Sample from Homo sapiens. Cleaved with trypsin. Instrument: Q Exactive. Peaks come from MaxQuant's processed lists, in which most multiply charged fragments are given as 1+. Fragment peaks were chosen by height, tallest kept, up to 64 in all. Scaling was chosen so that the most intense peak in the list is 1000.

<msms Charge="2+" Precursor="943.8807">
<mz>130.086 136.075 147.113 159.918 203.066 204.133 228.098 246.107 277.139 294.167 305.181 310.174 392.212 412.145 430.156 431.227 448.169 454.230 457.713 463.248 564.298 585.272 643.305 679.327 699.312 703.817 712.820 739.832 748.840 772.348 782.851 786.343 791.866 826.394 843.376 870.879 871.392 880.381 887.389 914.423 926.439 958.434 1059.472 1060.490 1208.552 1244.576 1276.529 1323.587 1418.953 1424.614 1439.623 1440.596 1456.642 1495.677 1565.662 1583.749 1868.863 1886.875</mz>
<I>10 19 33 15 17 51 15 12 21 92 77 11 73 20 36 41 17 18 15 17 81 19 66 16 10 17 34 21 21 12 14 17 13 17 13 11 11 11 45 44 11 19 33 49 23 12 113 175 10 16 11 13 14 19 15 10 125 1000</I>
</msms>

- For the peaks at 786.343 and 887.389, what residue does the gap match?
  The residue matching the gap of 101.046 is threonine (T), residue mass 101.048.

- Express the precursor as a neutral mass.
  The m/z less the proton mass (1.00728), all multiplied by 2, is 1885.747 Da.

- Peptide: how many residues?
  Number of residues: 18.

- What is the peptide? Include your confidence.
  * SDSGTYGC[Carbamidomethyl]TATSNMGSYK, secure, 99%

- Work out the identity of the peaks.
  y12: 1276.53
y8: 887.39
b5-H2O: 430.16
y10: 1059.47
y1: 147.11
immonium Y: 136.08
y9: 958.43
y5: 585.27
y4: 454.23
b2: 203.07
b5: 448.17
y7: 786.34
y2: 310.17
y6: 699.31
y1-NH3: 130.09

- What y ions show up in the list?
  y1, y2, y4, y5, y6, y7, y8, y9, y10 and y12.

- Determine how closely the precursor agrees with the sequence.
  The error is +0.5 ppm, given a calculated m/z of 943.8802.